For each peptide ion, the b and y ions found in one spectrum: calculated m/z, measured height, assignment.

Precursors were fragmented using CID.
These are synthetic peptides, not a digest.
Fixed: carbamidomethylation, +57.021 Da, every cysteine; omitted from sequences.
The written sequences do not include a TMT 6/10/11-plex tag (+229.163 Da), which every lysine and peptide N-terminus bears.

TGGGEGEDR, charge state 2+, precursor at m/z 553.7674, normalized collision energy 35
175.119[32] y1
238.609[2] y4++
290.146[37] y2
303.130[4] y5++
331.218[9] b1
360.151[8] y7++
388.239[8] b2
419.188[3] y3
445.261[12] b3
476.210[67] y4
502.282[18] b4
605.253[6] y5
631.325[55] b5
662.274[5] y6
688.346[16] b6
719.295[10] y7
776.317[23] y8
817.389[70] b7
932.416[100] b8

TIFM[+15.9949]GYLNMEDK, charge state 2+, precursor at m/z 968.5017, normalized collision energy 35
376.276[100] y1
444.302[50] b2
491.303[25] y2
591.370[50] b3
865.429[50] y5
978.513[25] y6
1198.598[50] y8
1560.728[75] b11

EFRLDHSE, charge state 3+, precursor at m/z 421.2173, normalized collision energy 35
148.060[7] y1
235.092[29] y2
300.635[2] y5++
331.695[10] b3++
359.213[49] b1
372.151[70] y3
378.685[86] y6++
388.237[8] b4++
445.750[58] b5++
452.220[63] y7++
487.178[9] y4
506.281[9] b2
514.280[100] b6++
557.796[25] b7++
600.262[2] y5
890.493[1] b5